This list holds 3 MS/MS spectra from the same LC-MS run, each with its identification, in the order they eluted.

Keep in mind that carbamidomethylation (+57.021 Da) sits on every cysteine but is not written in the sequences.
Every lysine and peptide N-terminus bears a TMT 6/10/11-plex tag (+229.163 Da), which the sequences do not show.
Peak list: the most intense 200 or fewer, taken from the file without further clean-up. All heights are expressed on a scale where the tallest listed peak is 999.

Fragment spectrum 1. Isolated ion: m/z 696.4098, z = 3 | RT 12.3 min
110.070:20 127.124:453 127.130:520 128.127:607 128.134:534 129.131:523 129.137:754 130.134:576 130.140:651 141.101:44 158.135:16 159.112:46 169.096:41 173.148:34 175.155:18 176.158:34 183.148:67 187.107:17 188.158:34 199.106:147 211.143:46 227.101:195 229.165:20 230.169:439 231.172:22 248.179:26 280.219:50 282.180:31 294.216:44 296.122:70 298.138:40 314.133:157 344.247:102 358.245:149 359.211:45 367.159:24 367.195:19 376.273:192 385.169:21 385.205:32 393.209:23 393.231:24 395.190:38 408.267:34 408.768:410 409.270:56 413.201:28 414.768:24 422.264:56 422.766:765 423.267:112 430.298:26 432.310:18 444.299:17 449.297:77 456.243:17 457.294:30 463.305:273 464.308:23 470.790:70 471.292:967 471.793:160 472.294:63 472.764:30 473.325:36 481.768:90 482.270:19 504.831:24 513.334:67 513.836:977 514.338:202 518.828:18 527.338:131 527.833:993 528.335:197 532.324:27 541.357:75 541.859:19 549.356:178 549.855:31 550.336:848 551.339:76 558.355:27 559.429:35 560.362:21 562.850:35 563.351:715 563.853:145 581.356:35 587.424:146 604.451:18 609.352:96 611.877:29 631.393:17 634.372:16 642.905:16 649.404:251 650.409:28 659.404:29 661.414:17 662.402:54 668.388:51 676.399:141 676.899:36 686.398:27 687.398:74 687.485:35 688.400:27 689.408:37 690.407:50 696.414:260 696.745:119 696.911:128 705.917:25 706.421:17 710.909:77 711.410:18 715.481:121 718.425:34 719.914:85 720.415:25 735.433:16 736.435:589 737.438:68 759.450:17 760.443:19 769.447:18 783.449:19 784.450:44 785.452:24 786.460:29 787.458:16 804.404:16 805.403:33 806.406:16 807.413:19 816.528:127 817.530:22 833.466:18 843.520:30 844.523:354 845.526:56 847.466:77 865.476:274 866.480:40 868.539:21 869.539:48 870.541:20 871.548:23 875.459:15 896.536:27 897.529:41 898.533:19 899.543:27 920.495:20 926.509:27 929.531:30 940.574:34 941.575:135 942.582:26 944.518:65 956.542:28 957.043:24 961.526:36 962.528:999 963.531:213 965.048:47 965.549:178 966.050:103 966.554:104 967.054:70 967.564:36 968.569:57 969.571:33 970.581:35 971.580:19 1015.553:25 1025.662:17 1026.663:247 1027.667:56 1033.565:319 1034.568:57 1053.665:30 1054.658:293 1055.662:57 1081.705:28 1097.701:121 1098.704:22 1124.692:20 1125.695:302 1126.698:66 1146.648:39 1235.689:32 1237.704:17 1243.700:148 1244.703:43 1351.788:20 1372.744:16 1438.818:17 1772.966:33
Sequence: KQEPIAPESVSSK 0.99
Calculated monoisotopic mass: 2086.2243 Da
Matched intensity: 77%
Cleavages seen: 12 of 12
Precursor neutral mass: 2086.208 Da
Marked peaks: tag reporter = 127.124 | tag reporter = 127.130 | tag reporter = 128.127 | tag reporter = 128.134 | tag reporter = 129.131 | tag reporter = 129.137 | tag reporter = 130.134 | tag reporter = 130.140 | internal AP-CO = 141.101 | internal SV-CO = 159.112 | internal AP = 169.096 | internal PI-CO = 183.148 | internal SV = 187.107 | internal EP-CO = 199.106 | internal PI = 211.143 | internal EP = 227.101 | cleaved tag = 230.169 | cleaved tag iso1 = 231.172 | internal PIA = 282.180 | b1++ = 294.216 | internal PES-H2O = 296.122 | internal APE = 298.138 | internal PES = 314.133 | b2++ = 358.245 | y1+ = 376.273 | internal APES = 385.169 | internal PESV = 413.201 | b3++ = 422.766 | b3++ iso1 = 423.267 | y2+ = 463.305 | y2+ iso1 = 464.308 | b4++ = 471.292 | b4++ iso1 = 471.793 | b4++ iso2 = 472.294 | y7-H2O++ = 472.764 | y7++ = 481.768 | y7++ iso1 = 482.270 | b5-H2O++ = 518.828 | b5++ = 527.833 | b5++ iso1 = 528.335 | y3-H2O+ = 532.324 | y3+ = 550.336 | y3+ iso1 = 551.339 | a1+ = 559.429 | b6++ = 563.351 | b6++ iso1 = 563.853 | b1+ = 587.424 | b7++ = 611.877 | y4-H2O+ = 631.393 | y4+ = 649.404 | y4+ iso1 = 650.409 | b8++ = 676.399 | b8++ iso1 = 676.899 | a2+ = 687.485 | parent-H2O+++ = 690.407 | parent+++ = 696.414 | parent+++ iso1 = 696.745 | b9-H2O++ = 710.909 | b9-H2O++ iso1 = 711.410 | b2+ = 715.481 | y5-H2O+ = 718.425 | b9++ = 719.914 | b9++ iso1 = 720.415 | y5+ = 736.435 | y5+ iso1 = 737.438 | b10-H2O++ = 760.443 | b10++ = 769.447 | a3+ = 816.528 | a3+ iso1 = 817.530 | b3+ = 844.523 | b3+ iso1 = 845.526 | y6-H2O+ = 847.466 | y6+ = 865.476 | y6+ iso1 = 866.480 | b4+ = 941.575 | b4+ iso1 = 942.582 | y7-H2O+ = 944.518 | y7+ = 962.528 | y7+ iso1 = 963.531 | y8-H2O+ = 1015.553 | a5+ = 1026.663 | a5+ iso1 = 1027.667 | y8+ = 1033.565 | y8+ iso1 = 1034.568 | b5+ = 1054.658 | b5+ iso1 = 1055.662 | a6+ = 1097.701 | a6+ iso1 = 1098.704 | b6+ = 1125.695 | b6+ iso1 = 1126.698 | y9+ = 1146.648 | y10+ = 1243.700 | y10+ iso1 = 1244.703 | b8+ = 1351.788 | y11+ = 1372.744 | b9+ = 1438.818

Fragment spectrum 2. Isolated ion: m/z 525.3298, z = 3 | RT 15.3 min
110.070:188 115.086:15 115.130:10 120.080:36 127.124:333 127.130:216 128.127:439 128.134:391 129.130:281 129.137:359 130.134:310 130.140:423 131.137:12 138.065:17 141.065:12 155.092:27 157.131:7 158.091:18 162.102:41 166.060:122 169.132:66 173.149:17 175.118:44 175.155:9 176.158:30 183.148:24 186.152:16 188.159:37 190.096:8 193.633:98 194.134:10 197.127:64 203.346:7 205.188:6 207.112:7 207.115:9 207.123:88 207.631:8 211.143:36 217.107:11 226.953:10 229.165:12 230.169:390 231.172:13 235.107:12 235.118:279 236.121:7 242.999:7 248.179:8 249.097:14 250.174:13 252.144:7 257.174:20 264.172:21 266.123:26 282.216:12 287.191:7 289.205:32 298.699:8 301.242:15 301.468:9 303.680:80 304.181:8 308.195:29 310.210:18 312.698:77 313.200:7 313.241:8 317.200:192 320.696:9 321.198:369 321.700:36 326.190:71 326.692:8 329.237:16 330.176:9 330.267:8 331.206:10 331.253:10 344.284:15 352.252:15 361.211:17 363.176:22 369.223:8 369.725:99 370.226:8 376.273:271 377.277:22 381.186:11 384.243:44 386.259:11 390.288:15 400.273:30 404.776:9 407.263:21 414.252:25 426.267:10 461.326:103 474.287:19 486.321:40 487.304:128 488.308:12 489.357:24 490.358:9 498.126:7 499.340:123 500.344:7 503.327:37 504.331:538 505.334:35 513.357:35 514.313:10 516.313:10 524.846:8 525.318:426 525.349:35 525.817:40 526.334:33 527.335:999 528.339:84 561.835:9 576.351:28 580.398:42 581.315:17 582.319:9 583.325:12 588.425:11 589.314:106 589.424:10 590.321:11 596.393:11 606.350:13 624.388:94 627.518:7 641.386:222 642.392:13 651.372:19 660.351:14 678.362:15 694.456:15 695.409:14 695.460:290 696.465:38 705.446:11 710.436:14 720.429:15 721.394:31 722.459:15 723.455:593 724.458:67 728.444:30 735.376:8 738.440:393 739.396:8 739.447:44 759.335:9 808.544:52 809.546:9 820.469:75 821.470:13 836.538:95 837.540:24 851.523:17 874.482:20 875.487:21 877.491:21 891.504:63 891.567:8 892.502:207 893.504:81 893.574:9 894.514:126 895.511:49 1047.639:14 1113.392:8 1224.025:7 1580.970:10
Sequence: SPLPVIPHQK 0.99
Calculated monoisotopic mass: 1572.9757 Da
Matched intensity: 74%
Cleavages seen: 9 of 9
Precursor neutral mass: 1572.968 Da
Peptide ends: one end was not made by the enzyme
Marked peaks: H immonium = 110.070 | tag reporter = 127.124 | tag reporter = 127.130 | tag reporter = 128.127 | tag reporter = 128.134 | tag reporter = 129.130 | tag reporter = 129.137 | tag reporter = 130.134 | tag reporter = 130.140 | tag reporter = 131.137 | internal PV-CO = 169.132 | internal PL-CO = 183.148 | internal PV = 197.127 | internal PH-CO = 207.123 | internal PL = 211.143 | cleaved tag = 230.169 | cleaved tag iso1 = 231.172 | internal PH = 235.118 | internal PH iso1 = 236.121 | internal HQ = 266.123 | a1+ = 289.205 | internal PLP = 308.195 | internal LPV = 310.210 | b1+ = 317.200 | y3++ = 321.198 | y3++ iso1 = 321.700 | y4-NH3++ = 361.211 | internal PHQ = 363.176 | y4++ = 369.725 | y4++ iso1 = 370.226 | y1+ = 376.273 | y1+ iso1 = 377.277 | a2+ = 386.259 | internal PLPV = 407.263 | b2+ = 414.252 | y5++ = 426.267 | y2-H2O+ = 486.321 | y2-NH3+ = 487.304 | y2-NH3+ iso1 = 488.308 | a3+ = 499.340 | a3+ iso1 = 500.344 | y2+ = 504.331 | y2+ iso1 = 505.334 | b3+ = 527.335 | b3+ iso1 = 528.339 | a4+ = 596.393 | b4+ = 624.388 | y3+ = 641.386 | y3+ iso1 = 642.392 | a5+ = 695.460 | a5+ iso1 = 696.465 | b5-H2O+ = 705.446 | y4-H2O+ = 720.429 | b5+ = 723.455 | b5+ iso1 = 724.458 | y4+ = 738.440 | y4+ iso1 = 739.447 | a6+ = 808.544 | a6+ iso1 = 809.546 | b6+ = 836.538 | b6+ iso1 = 837.540 | y5+ = 851.523 | y7+ = 1047.639

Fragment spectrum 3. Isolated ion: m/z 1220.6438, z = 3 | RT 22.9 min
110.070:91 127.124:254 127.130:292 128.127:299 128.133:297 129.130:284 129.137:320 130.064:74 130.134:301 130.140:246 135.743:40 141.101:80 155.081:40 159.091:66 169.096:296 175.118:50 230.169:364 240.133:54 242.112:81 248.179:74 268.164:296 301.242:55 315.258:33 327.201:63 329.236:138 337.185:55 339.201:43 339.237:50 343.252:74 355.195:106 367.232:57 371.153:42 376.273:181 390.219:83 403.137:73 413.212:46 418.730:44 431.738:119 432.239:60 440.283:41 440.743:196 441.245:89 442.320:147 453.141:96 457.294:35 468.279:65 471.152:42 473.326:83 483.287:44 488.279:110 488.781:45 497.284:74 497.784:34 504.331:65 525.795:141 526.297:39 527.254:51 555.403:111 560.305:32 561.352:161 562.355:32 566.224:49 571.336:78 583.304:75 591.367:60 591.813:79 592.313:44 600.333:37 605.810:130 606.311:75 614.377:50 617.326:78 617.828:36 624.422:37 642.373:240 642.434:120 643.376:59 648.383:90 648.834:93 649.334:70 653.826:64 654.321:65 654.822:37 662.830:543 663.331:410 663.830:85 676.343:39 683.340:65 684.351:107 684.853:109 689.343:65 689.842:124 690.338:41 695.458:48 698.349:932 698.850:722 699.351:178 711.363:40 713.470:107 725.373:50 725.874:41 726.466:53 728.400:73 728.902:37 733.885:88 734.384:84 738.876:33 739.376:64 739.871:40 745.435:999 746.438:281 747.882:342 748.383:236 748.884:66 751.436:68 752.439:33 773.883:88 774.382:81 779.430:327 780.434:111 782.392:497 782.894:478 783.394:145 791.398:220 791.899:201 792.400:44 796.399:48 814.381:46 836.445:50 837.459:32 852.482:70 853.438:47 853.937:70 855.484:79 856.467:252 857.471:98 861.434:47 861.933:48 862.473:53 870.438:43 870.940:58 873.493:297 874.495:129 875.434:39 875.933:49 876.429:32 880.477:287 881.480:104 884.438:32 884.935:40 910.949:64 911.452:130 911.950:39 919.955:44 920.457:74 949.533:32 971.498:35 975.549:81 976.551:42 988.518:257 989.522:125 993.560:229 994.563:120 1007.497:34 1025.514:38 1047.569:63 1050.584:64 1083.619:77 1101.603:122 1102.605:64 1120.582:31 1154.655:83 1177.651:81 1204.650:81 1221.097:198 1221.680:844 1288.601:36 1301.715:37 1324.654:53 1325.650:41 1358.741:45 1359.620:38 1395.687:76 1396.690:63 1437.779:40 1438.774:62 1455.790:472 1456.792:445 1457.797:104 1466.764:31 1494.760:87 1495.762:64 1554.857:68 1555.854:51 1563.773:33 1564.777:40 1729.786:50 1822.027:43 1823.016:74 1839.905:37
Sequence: INNAHTIGCNAVSWAPAVVPGSLIDQPSGQK 0.99
Calculated monoisotopic mass: 3658.9295 Da
Matched intensity: 78%
Cleavages seen: 27 of 30
Precursor neutral mass: 3658.910 Da
Marked peaks: H immonium = 110.070 | tag reporter = 127.124 | tag reporter = 127.130 | tag reporter = 128.127 | tag reporter = 128.133 | tag reporter = 129.130 | tag reporter = 129.137 | tag reporter = 130.134 | tag reporter = 130.140 | internal AP-CO = 141.101 | internal PG = 155.081 | W immonium = 159.091 | internal AP = 169.096 | cleaved tag = 230.169 | internal APA = 240.133 | internal PGS = 242.112 | internal PAV = 268.164 | a1+ = 315.258 | internal APAV = 339.201 | b1+ = 343.252 | internal PGSL = 355.195 | internal PAVV = 367.232 | y1+ = 376.273 | b5++ = 390.219 | internal GCNA = 403.137 | b6-H2O++ = 431.738 | b6-H2O++ iso1 = 432.239 | b6++ = 440.743 | b6++ iso1 = 441.245 | b2+ = 457.294 | internal PGSLI = 468.279 | b7-H2O++ = 488.279 | b7-H2O++ iso1 = 488.781 | b7++ = 497.284 | b7++ iso1 = 497.784 | y2+ = 504.331 | b8++ = 525.795 | b8++ iso1 = 526.297 | y3+ = 561.352 | y3+ iso1 = 562.355 | b3+ = 571.336 | internal PGSLID = 583.304 | b9++ = 605.810 | b9++ iso1 = 606.311 | a4+ = 614.377 | b4+ = 642.373 | b4+ iso1 = 643.376 | y4+ = 648.383 | b10-H2O++ = 653.826 | b10-NH3++ = 654.321 | b10-NH3++ iso1 = 654.822 | b10++ = 662.830 | b10++ iso1 = 663.331 | b10++ iso2 = 663.830 | b11-H2O++ = 689.343 | b11-NH3++ = 689.842 | b11-NH3++ iso1 = 690.338 | b11++ = 698.349 | b11++ iso1 = 698.850 | b11++ iso2 = 699.351 | y12++ = 728.400 | y12++ iso1 = 728.902 | b12-H2O++ = 738.876 | b12-NH3++ = 739.376 | b12-NH3++ iso1 = 739.871 | y5+ = 745.435 | y5+ iso1 = 746.438 | b12++ = 747.882 | b12++ iso1 = 748.383 | b12++ iso2 = 748.884 | a5+ = 751.436 | a5+ iso1 = 752.439 | b5+ = 779.430 | b5+ iso1 = 780.434 | b13-H2O++ = 782.392 | b13-H2O++ iso1 = 782.894 | b13-H2O++ iso2 = 783.394 | b13++ = 791.398 | b13++ iso1 = 791.899 | b13++ iso2 = 792.400 | a6+ = 852.482 | y6-H2O+ = 855.484 | y6-NH3+ = 856.467 | y6-NH3+ iso1 = 857.471 | b6-H2O+ = 862.473 | y6+ = 873.493 | y6+ iso1 = 874.495 | b14-H2O++ = 875.434 | b14-H2O++ iso1 = 875.933 | b14-H2O++ iso2 = 876.429 | b6+ = 880.477 | b6+ iso1 = 881.480 | b14++ = 884.438 | b14++ iso1 = 884.935 | b15-H2O++ = 910.949 | b15-H2O++ iso1 = 911.452 | b15-H2O++ iso2 = 911.950 | b15++ = 919.955 | b15++ iso1 = 920.457 | y7-NH3+ = 971.498 | b7-H2O+ = 975.549 | b7-H2O+ iso1 = 976.551 | y7+ = 988.518 | y7+ iso1 = 989.522 | b7+ = 993.560 | b7+ iso1 = 994.563 | b8+ = 1050.584 | y8+ = 1101.603 | y8+ iso1 = 1102.605 | y10+ = 1301.715 | b10+ = 1324.654 | b10+ iso1 = 1325.650 | y11+ = 1358.741 | b11+ = 1395.687 | b11+ iso1 = 1396.690 | y12-H2O+ = 1437.779 | y12-NH3+ = 1438.774 | y12+ = 1455.790 | y12+ iso1 = 1456.792 | y12+ iso2 = 1457.797 | a12+ = 1466.764 | b12+ = 1494.760 | b12+ iso1 = 1495.762 | y13+ = 1554.857 | y13+ iso1 = 1555.854 | b13-H2O+ = 1563.773 | b13-H2O+ iso1 = 1564.777 | y16+ = 1822.027 | y16+ iso1 = 1823.016

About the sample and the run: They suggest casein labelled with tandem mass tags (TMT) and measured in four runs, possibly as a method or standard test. The protease used was trypsin. Peptide fragmentation: HCD.